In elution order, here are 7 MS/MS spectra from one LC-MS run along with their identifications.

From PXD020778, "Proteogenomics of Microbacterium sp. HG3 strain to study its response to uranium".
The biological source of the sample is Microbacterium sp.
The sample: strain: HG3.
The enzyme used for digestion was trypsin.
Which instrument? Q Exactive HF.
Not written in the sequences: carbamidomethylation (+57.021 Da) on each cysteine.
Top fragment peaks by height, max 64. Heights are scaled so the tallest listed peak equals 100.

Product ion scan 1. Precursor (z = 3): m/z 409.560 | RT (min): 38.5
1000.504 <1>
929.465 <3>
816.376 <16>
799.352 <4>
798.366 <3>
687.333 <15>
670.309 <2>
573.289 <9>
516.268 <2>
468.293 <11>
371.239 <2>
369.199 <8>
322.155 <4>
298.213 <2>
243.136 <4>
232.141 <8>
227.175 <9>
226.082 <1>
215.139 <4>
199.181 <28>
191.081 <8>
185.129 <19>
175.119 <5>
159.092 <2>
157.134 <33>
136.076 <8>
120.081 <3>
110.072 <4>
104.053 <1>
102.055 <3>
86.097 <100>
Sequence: ILALENGFHGR
Match confidence: 0.99
Chemical formula: C55H87N17O15; Theoretical neutral mass: 1225.6568 Da; Matched intensity: 89%; Neutral mass: 1225.658 Da; Residues whose order the peaks leave open: none
Assigned peaks: 175.119 -> y1, 232.141 -> y2, 369.199 -> y3, 516.268 -> y4, 573.289 -> y5, 687.333 -> y6, 816.376 -> y7, 929.465 -> y8, 1000.504 -> y9, 227.175 -> b2, 298.213 -> b3, 670.309 -> y6-NH3, 798.366 -> y7-H2O, 799.352 -> y7-NH3, 199.181 -> a2, 157.134 -> LA-CO internal, 185.129 -> LA internal, 215.139 -> LE-CO internal, 243.136 -> LE internal, 86.097 -> L/I immonium, 102.055 -> E immonium, 110.072 -> H immonium, 120.081 -> F immonium

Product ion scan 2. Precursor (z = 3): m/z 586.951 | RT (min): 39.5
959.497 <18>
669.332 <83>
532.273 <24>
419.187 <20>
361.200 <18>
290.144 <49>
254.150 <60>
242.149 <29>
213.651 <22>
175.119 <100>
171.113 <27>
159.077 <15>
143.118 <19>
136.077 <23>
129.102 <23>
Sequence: GTIQYGNGDAIHIEDR
Match confidence: 0.90
Chemical formula: C74H115N23O27; Theoretical neutral mass: 1757.8333 Da; Matched intensity: 76%; Neutral mass: 1757.831 Da; Residues whose order the peaks leave open: G1-T2, I3-I11
Assigned peaks: 175.119 -> y1, 290.144 -> y2, 419.187 -> y3, 532.273 -> y4, 669.332 -> y5, 159.077 -> b2, 254.150 -> b3-H2O, 242.149 -> IQ internal, 136.077 -> Y immonium

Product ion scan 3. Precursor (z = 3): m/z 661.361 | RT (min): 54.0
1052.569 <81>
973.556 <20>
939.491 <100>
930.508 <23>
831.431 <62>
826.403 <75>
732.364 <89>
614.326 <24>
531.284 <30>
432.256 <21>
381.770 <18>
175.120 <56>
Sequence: RAVASEPDLIVVAGGDGTVR
Match confidence: 0.90
Chemical formula: C84H144N26O29; Theoretical neutral mass: 1981.0593 Da; Matched intensity: 89%; Neutral mass: 1981.061 Da; Residues whose order the peaks leave open: R1-E6, P7-D8, A13-D16, G17-V19
Assigned peaks: 175.120 -> y1, 432.256 -> y4, 732.364 -> y8, 831.431 -> y9, 930.508 -> y10, 614.326 -> b6, 826.403 -> b8, 939.491 -> b9, 1052.569 -> b10

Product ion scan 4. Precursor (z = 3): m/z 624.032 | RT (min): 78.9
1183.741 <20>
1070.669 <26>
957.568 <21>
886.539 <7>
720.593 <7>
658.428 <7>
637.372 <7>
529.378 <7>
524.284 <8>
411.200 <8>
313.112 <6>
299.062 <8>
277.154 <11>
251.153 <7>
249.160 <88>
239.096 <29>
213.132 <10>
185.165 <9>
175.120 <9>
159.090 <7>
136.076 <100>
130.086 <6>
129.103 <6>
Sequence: YITTAHLIADIELLRK
Match confidence: 0.90
Chemical formula: C86H144N22O24; Theoretical neutral mass: 1869.0724 Da; Matched intensity: 74%; Neutral mass: 1869.074 Da; Residues whose order the peaks leave open: Y1-I2, T3-H6, D10-I11, L13-K16
Assigned peaks: 529.378 -> y4, 658.428 -> y5, 886.539 -> y7, 957.568 -> y8, 1070.669 -> y9, 1183.741 -> y10, 277.154 -> b2, 129.103 -> y1-H2O, 130.086 -> y1-NH3, 249.160 -> a2, 411.200 -> TTAH internal, 136.076 -> Y immonium

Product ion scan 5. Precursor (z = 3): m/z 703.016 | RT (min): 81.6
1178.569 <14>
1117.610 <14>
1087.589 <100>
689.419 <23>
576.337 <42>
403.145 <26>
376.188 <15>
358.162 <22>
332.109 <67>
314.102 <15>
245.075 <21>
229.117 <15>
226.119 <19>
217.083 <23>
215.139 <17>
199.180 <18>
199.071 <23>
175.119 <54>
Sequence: DTDAFIDEIPQAYKPIDR
Match confidence: 0.90
Chemical formula: C94H143N23O32; Theoretical neutral mass: 2106.0269 Da; Matched intensity: 76%; Neutral mass: 2106.026 Da; Residues whose order the peaks leave open: D1-T2, F5-I9, P10-D17
Assigned peaks: 175.119 -> y1, 1087.589 -> y9, 217.083 -> b2, 332.109 -> b3, 403.145 -> b4, 199.071 -> b2-H2O, 314.102 -> b3-H2O, 226.119 -> PQ internal, 229.117 -> ID internal, 245.075 -> DE internal, 358.162 -> IDE internal, 376.188 -> FID internal

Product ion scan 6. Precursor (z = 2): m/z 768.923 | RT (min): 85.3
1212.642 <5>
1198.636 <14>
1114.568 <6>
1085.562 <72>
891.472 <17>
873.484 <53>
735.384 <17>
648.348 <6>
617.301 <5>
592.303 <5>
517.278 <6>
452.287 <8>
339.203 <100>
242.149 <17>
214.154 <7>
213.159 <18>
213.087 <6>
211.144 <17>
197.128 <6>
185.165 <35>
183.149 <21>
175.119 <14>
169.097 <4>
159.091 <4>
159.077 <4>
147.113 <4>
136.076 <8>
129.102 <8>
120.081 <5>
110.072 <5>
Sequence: PLQIPDPALGTWTK
Match confidence: 0.90
Chemical formula: C72H113N17O20; Theoretical neutral mass: 1535.8348 Da; Matched intensity: 70%; Neutral mass: 1535.831 Da; Residues whose order the peaks leave open: P1-L2, P5-D6, P7-L9, G10-T13
Assigned peaks: 147.113 -> y1, 592.303 -> y5, 873.484 -> y8, 1085.562 -> y10, 1198.636 -> y11, 211.144 -> b2, 339.203 -> b3, 452.287 -> b4, 129.102 -> y1-H2O, 517.278 -> y4-H2O, 183.149 -> a2, 159.077 -> GT internal, 169.097 -> PA internal, 213.087 -> PD internal, 214.154 -> LQ-CO internal, 242.149 -> LQ internal, 159.091 -> W immonium

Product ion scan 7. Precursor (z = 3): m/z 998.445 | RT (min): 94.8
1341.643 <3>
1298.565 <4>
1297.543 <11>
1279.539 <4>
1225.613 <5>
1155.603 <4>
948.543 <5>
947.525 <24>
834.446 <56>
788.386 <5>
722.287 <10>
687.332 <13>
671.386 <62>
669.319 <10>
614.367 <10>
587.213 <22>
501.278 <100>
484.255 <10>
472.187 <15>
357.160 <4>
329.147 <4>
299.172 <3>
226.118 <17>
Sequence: GVGDSTAVTCYDAPQMDDYLYGIPSAAR
Match confidence: 0.90
Chemical formula: C128H193N33O46S2; Theoretical neutral mass: 2992.3219 Da; Matched intensity: 94%; Neutral mass: 2992.313 Da; Residues whose order the peaks leave open: G1-D4, S5-V8, C10-A13, P14-D17, D18-Y19, P24-R28
Assigned peaks: 501.278 -> y5, 614.367 -> y6, 671.386 -> y7, 834.446 -> y8, 947.525 -> y9, 1225.613 -> y11, 329.147 -> b4, 687.332 -> b8, 788.386 -> b9, 1297.543 -> b13, 484.255 -> y5-NH3, 299.172 -> y6-NH3(2+), 669.319 -> b8-H2O, 1279.539 -> b13-H2O, 226.118 -> PQ internal, 357.160 -> PQM internal, 472.187 -> PQMD internal, 587.213 -> PQMDD internal